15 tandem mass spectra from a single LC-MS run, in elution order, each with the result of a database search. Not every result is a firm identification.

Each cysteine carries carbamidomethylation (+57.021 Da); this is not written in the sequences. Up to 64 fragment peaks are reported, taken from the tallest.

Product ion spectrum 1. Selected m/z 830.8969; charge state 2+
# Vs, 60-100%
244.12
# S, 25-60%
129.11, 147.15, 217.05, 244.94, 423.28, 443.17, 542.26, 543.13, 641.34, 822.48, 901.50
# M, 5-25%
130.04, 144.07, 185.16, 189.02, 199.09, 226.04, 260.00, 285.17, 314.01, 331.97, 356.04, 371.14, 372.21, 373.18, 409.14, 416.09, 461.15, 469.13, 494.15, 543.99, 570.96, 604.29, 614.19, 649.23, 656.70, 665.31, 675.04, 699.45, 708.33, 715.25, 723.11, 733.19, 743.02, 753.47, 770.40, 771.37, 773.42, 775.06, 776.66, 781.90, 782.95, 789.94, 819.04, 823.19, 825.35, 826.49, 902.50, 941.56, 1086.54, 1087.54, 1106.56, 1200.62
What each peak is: 129.11 y1-H2O, 147.15 y1, 189.02 a2, 199.09 b2-H2O, 217.05 b2, 226.04 y2-H2O, 244.12 y2, 314.01 b3-H2O, 331.97 b3, 372.21 y3, 443.17 y4, 461.15 b4, 542.26 y5, 614.19 b6-H2O, 641.34 y6, 665.31 y12++, 770.40 y7, 771.37 y7 13C, 773.42 y14++, 901.50 y8, 1086.54 y10, 1087.54 y10 13C, 1200.62 y11
Proposed peptide: DTDENGQMEVVAKPK
P(correct): 99%
Calculated monoisotopic mass: 1659.7774 Da
Matched intensity: 47%
From protein: Recombination repair protein 1 (Rrp1, P27864)

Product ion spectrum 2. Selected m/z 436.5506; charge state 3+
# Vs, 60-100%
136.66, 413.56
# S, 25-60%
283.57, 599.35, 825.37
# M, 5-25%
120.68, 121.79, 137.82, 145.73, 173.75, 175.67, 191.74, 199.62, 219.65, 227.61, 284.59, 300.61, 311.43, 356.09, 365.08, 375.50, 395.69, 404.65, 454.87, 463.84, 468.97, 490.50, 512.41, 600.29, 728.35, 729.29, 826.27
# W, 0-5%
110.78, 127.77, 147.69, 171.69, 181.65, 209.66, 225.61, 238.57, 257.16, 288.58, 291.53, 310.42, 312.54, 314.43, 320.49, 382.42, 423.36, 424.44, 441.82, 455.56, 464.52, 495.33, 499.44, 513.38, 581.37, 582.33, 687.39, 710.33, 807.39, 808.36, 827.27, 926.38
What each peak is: 191.74 b3++, 300.61 y5++, 375.50 y3, 413.56 y7++, 463.84 y8++, 499.44 y9++, 512.41 y4, 513.38 y4 13C, 599.35 y5, 600.29 y5 13C, 728.35 y6, 729.29 y6 13C, 825.37 y7, 826.27 y7 13C
Proposed peptide: YFATPESHSLR
P(correct): 99%
Calculated monoisotopic mass: 1306.6306 Da
Matched intensity: 44%
From protein: Integrator complex subunit 3 (IntS3, Q7PLS8)

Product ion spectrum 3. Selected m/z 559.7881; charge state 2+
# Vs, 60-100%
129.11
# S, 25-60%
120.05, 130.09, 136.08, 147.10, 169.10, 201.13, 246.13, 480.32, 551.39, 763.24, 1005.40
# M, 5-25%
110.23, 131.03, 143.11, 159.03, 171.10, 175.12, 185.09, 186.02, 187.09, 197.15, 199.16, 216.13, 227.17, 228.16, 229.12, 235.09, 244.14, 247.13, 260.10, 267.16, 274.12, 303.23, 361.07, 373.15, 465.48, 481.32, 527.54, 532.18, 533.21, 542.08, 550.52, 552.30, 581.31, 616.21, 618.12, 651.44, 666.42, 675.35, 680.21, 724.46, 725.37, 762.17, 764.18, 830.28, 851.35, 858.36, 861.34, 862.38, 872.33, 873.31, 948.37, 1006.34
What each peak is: 129.11 y1-H2O, 143.11 a2, 147.10 y1, 171.10 b2, 228.16 y2-H2O, 229.12 y2-NH3, 246.13 y2, 361.07 y3, 861.34 y8, 873.31 b9, 948.37 y9, 1005.40 y10, 1006.34 y10 13C
Proposed peptide: IGSGTDNIDVK
P(correct): 80%

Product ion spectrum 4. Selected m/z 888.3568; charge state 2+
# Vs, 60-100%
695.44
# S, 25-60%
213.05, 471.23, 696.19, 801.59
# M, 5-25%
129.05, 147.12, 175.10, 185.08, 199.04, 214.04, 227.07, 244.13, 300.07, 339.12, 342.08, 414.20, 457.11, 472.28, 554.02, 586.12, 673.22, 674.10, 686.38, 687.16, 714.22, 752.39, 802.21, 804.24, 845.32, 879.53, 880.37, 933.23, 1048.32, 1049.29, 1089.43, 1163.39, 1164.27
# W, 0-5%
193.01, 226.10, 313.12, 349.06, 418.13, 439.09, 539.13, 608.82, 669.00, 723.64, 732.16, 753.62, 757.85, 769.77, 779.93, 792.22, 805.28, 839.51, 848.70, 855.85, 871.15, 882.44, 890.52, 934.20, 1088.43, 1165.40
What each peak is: 147.12 a2, 175.10 y1 or b2, 244.13 a3, 300.07 y3-NH3, 414.20 y4, 471.23 y5, 472.28 y5 13C, 586.12 y6, 673.22 y7, 674.10 y7 13C, 686.38 y13-H2O++, 695.44 y13++, 801.59 y15++, 804.24 y8, 805.28 y8 13C, 879.53 p-H2O++, 933.23 y9, 934.20 y9 13C, 1048.32 y10, 1049.29 y10 13C, 1163.39 y11, 1164.27 y11 13C
Proposed peptide: SSPDPEDDEMSDGPAAR
P(correct): 99%
Calculated monoisotopic mass: 1774.6952 Da
Matched intensity: 55%
From protein: Factor interacting with poly(A) polymerase 1 (Fip1, Q9VN31)

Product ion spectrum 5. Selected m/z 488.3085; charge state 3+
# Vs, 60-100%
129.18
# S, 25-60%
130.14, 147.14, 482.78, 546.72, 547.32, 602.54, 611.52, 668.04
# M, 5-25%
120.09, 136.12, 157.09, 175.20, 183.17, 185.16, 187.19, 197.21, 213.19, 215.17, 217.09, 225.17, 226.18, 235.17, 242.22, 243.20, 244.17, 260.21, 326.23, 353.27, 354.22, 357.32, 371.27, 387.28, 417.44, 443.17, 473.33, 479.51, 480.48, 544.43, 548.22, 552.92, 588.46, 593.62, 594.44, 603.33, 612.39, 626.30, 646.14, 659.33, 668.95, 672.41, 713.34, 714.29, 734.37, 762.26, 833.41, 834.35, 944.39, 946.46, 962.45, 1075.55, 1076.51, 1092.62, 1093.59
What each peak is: 129.18 y1-H2O, 147.14 y1, 225.17 b2-NH3, 242.22 b2, 243.20 y2-NH3, 260.21 y2, 353.27 b3-H2O, 354.22 b3-NH3, 371.27 b3, 546.72 y10++, 552.92 b10++, 593.62 b11-H2O++, 602.54 b11++, 611.52 y11++, 626.30 y6, 668.04 y12++, 1092.62 y10
Proposed peptide: KIEPVNRPGLVLK
P(correct): 99%
Calculated monoisotopic mass: 1461.9031 Da
Matched intensity: 43%
From protein: Polycomb protein Sfmbt (Sfmbt, Q9VK33)

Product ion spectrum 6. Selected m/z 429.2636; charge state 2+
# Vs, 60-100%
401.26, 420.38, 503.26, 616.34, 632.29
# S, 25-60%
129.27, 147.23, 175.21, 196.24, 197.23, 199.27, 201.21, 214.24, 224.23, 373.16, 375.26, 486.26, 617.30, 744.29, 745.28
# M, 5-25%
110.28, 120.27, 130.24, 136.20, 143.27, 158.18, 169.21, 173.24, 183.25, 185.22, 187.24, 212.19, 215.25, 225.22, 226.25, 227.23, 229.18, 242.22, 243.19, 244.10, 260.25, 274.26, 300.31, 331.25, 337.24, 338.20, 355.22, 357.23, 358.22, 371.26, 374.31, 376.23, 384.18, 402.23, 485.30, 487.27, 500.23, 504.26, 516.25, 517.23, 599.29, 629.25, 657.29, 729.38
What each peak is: 175.21 y1, 214.24 a2, 224.23 b2-H2O, 242.22 b2, 274.26 y2, 337.24 b3-H2O, 338.20 b3-NH3, 355.22 b3, 375.26 y3, 376.23 y3 13C, 420.38 p-H2O++, 503.26 y4, 504.26 y4 13C, 616.34 y5, 617.30 y5 13C, 729.38 y6
Proposed peptide: QLLQTVR
P(correct): 99%
Calculated monoisotopic mass: 856.5131 Da
Matched intensity: 35%

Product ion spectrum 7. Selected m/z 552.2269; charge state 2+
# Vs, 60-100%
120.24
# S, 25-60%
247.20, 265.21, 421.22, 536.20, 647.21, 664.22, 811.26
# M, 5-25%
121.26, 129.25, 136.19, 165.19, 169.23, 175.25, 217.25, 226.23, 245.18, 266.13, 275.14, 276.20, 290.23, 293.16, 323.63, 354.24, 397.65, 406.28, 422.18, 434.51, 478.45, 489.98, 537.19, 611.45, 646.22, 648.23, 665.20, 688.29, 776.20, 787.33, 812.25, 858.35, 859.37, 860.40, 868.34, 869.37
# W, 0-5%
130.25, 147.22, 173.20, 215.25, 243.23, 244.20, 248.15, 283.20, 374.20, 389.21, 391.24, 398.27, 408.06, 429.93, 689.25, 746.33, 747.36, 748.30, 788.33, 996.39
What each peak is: 120.24 F immonium, 136.19 Y immonium, 175.25 y1, 265.21 a2, 275.14 b2-H2O, 290.23 y2, 293.16 b2, 406.28 y6++, 421.22 y3, 536.20 y4, 537.19 y4 13C, 646.22 y5-H2O, 647.21 y5-NH3, 648.23 y5-NH3 13C, 664.22 y5, 811.26 y6, 812.25 y6 13C
Proposed peptide: EYFQDMDR
P(correct): 99%
Calculated monoisotopic mass: 1102.4390 Da
Matched intensity: 59%
From protein: DNA topoisomerase 2 (Top2, P15348)

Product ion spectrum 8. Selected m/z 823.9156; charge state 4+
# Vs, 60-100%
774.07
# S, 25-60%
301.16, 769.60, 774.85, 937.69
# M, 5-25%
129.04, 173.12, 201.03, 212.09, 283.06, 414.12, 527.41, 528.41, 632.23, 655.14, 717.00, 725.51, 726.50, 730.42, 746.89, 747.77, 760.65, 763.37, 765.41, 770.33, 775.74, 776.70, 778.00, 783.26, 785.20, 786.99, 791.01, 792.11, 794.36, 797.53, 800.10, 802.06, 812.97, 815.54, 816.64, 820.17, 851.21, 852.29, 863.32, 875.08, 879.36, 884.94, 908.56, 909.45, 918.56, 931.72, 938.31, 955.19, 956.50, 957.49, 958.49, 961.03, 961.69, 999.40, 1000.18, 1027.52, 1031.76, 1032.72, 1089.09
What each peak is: 129.04 y1-H2O, 173.12 a2, 201.03 b2, 301.16 y3, 414.12 y4, 655.14 y13++ or y6, 726.50 y7, 746.89 y15++, 797.53 y16++, 851.21 y26+++, 863.32 y8, 884.94 y27+++, 908.56 y28+++, 918.56 y19++, 937.69 y29+++, 999.40 b11-H2O or y31+++, 1031.76 y32+++
Proposed peptide: LSPNASATSSTTHTTGGQTPSTSSGLHAIQLPGK
P(correct): 90%
Calculated monoisotopic mass: 3291.6331 Da
Matched intensity: 28%

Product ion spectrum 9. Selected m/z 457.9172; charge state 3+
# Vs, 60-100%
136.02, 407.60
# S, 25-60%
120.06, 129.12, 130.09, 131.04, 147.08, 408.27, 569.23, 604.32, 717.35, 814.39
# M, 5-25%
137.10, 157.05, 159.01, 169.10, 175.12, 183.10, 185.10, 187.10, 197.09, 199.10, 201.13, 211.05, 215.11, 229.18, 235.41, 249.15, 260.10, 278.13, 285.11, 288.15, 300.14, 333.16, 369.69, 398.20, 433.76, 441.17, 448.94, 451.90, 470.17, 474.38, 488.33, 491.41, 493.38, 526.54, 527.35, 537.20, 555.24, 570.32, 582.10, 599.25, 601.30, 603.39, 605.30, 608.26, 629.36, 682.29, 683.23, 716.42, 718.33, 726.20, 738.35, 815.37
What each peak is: 136.02 Y immonium, 157.05 y1-H2O, 175.12 y1, 278.13 b3, 333.16 y3, 398.20 y7++, 433.76 y8++, 470.17 y4, 491.41 y9++, 569.23 y5, 570.32 y5 13C, 599.25 b12++, 629.36 y11++, 682.29 y6, 683.23 y6 13C
Proposed peptide: GGYIDALIVHASR
P(correct): 99%
Calculated monoisotopic mass: 1370.7306 Da
Matched intensity: 23%
From protein: Guanine nucleotide-releasing factor 2 (C3G, O77086)

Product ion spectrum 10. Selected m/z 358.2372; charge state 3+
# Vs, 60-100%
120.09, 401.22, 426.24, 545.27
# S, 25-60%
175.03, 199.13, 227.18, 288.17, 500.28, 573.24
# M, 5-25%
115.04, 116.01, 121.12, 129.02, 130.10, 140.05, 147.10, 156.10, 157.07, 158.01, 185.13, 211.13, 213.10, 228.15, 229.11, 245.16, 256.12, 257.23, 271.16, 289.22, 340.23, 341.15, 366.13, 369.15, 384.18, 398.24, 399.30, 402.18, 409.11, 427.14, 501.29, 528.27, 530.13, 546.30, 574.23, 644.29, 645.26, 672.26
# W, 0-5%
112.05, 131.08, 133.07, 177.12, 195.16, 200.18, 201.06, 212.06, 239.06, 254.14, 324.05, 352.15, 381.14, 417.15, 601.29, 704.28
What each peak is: 120.09 F immonium, 129.02 a1 or b2++, 157.07 y1-H2O, 175.03 y1, 185.13 b3++, 239.06 b2-NH3, 256.12 b2, 271.16 y2-NH3, 288.17 y2, 369.15 b3, 384.18 y3-NH3 or b7-H2O++, 401.22 y3, 402.18 y3 13C, 426.24 b4, 427.14 b4 13C, 500.28 y4, 501.29 y4 13C, 573.24 b5, 574.23 b5 13C
Proposed peptide: RVLGFVLLR
P(correct): 99%
Calculated monoisotopic mass: 1071.6917 Da
Matched intensity: 56%
From protein: Small nuclear ribonucleoprotein-associated protein B (SmB, Q05856)

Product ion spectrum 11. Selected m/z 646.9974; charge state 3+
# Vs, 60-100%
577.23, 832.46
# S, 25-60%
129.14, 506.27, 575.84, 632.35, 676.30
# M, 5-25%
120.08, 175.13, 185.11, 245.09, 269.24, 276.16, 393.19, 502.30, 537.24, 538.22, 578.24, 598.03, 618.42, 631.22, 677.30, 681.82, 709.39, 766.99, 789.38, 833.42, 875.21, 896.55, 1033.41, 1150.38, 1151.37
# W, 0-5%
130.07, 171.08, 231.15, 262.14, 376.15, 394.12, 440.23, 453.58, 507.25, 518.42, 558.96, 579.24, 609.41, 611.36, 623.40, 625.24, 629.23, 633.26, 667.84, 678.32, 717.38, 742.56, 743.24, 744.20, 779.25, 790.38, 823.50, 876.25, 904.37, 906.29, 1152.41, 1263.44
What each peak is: 120.08 F immonium, 175.13 y1, 245.09 y2-NH3, 262.14 y2, 276.16 b2, 376.15 y3-NH3, 393.19 y3, 394.12 y3 13C, 506.27 y4, 507.25 y4 13C, 518.42 b8++, 575.84 b9++, 577.23 y5, 578.24 y5 13C, 631.22 y11++, 632.35 b10++, 676.30 y6, 677.30 y6 13C, 681.82 b11++, 709.39 y12++, 717.38 b12++, 766.99 y13++, 789.38 y7, 790.38 y7 13C, 832.46 y14++, 896.55 y15++, 904.37 y8, 906.29 b7, 1033.41 y9, 1150.38 b9, 1151.37 b9 13C, 1263.44 b10
Proposed peptide: FKMDRLDEDIVALMSR
P(correct): 99%
Calculated monoisotopic mass: 1937.9703 Da
Matched intensity: 69%
From protein: DNA topoisomerase 2 (Top2, P15348)

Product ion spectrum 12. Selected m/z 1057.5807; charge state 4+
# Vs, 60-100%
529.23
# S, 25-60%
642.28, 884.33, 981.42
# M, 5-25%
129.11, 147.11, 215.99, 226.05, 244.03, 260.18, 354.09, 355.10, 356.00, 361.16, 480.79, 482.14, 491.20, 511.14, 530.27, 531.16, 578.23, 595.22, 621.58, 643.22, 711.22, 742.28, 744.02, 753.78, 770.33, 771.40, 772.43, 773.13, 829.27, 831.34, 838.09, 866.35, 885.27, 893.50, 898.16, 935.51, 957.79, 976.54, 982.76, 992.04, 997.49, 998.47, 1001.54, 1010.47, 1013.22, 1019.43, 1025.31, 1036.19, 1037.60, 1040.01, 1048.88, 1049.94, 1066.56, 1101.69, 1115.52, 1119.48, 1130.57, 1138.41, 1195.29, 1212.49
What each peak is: 147.11 y1, 260.18 y2, 361.16 y3, 529.23 y5, 530.27 y5 13C, 642.28 y6, 770.33 y7, 866.35 b8-H2O or y8-H2O, 884.33 b8 or y8, 997.49 y9, 998.47 y9 13C, 1037.60 b19++, 1048.88 y20++, 1066.56 b20++ or y31+++, 1101.69 b21++, 1130.57 b22++, 1212.49 y11
Proposed peptide: TSTPQQQIFIAPQRPVPALGAGQMSPSLLSQLNQIPATIK
P(correct): 90%
Calculated monoisotopic mass: 4226.2885 Da
Matched intensity: 36%
From protein: Brahma associated protein 170kD (Bap170, A1Z6M0)

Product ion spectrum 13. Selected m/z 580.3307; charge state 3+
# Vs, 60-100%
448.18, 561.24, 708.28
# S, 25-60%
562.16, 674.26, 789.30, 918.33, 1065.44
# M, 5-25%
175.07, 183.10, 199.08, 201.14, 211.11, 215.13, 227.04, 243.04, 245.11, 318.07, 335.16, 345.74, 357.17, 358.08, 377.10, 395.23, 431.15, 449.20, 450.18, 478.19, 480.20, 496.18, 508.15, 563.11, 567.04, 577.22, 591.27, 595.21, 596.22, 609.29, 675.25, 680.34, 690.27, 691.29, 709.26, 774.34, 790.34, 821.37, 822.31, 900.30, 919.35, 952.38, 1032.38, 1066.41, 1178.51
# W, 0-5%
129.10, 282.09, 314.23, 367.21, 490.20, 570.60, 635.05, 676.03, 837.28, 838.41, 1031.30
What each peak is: 175.07 y1, 183.10 a2, 211.11 b2, 318.07 y2-NH3, 335.16 y2, 345.74 b7-H2O++, 377.10 b4-H2O, 395.23 b4 or y6++, 431.15 y3-NH3, 448.18 y3, 449.20 y3 13C, 480.20 a5, 490.20 b5-H2O, 508.15 b5, 561.24 y4, 562.16 y4 13C, 591.27 b6-H2O, 609.29 b6, 674.26 y5, 675.25 y5 13C, 708.28 b7, 709.26 b7 13C, 789.30 y6, 790.34 y6 13C, 821.37 b8, 822.31 b8 13C, 918.33 y7, 919.35 y7 13C, 1065.44 b10, 1066.41 b10 13C, 1178.51 b11
Proposed peptide: IPPSITVLEDLIICR
P(correct): 99%
Calculated monoisotopic mass: 1737.9699 Da
Matched intensity: 73%

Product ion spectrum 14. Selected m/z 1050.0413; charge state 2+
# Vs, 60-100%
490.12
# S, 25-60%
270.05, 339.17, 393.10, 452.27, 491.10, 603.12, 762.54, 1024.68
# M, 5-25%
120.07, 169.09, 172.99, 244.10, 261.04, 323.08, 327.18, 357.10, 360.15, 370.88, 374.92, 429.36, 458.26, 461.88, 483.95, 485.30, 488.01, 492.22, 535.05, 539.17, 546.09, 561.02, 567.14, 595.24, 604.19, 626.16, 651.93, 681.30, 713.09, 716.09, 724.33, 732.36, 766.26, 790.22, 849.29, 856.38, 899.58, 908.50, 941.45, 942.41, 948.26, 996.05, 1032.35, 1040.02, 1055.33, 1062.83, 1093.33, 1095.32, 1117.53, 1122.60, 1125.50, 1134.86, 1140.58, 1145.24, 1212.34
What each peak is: 120.07 F immonium, 244.10 y2-H2O, 270.05 b3, 393.10 y3, 490.12 y4, 491.10 y4 13C, 539.17 y9++, 561.02 b5, 603.12 y5, 948.26 b8-NH3, 1117.53 b10-H2O or y10-NH3
Proposed peptide: VIGMCLYQGLFTIIPMDK
P(correct): 99%
Calculated monoisotopic mass: 2098.0665 Da
Matched intensity: 26%
From protein: DNA damage-binding protein 1 (pic, Q9XYZ5)

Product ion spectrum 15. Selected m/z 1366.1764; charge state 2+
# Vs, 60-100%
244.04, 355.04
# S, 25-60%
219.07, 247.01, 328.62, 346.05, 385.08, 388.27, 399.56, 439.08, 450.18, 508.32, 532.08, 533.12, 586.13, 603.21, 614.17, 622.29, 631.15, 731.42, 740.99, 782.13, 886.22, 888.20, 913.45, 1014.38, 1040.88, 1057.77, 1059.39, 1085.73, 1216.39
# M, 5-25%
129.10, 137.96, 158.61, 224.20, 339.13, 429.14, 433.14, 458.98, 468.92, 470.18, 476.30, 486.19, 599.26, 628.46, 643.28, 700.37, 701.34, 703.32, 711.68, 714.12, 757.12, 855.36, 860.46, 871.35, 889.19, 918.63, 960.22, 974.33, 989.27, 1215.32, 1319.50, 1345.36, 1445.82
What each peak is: 219.07 a2, 244.04 y2, 247.01 b2, 346.05 b3, 355.04 y3-NH3, 385.08 b4-H2O, 532.08 b5, 603.21 a6, 631.15 b6, 700.37 y7, 886.22 y9, 1014.38 y10, 1059.39 b10
Proposed peptide: VFVGEVVEEALDVMEAQGESGALQPK
P(correct): 90%
Calculated monoisotopic mass: 2730.3422 Da
Matched intensity: 32%
From protein: Transcription initiation factor TFIID subunit 11 (Taf11, P49906)

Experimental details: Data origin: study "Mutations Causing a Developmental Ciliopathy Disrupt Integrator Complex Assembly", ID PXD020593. Species listed for the study: Drosophila melanogaster and Homo sapiens. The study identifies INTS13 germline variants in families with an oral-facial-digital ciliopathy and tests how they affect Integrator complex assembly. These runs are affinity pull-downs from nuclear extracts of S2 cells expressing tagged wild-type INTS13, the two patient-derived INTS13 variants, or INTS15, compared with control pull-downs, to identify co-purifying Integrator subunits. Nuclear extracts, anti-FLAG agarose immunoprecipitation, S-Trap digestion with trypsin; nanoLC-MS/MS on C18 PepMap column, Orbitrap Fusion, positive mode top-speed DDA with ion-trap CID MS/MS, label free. Digested with trypsin. The instrument in this experiment was Orbitrap Fusion. Expect fragment mass errors of up to 0.5 m/z.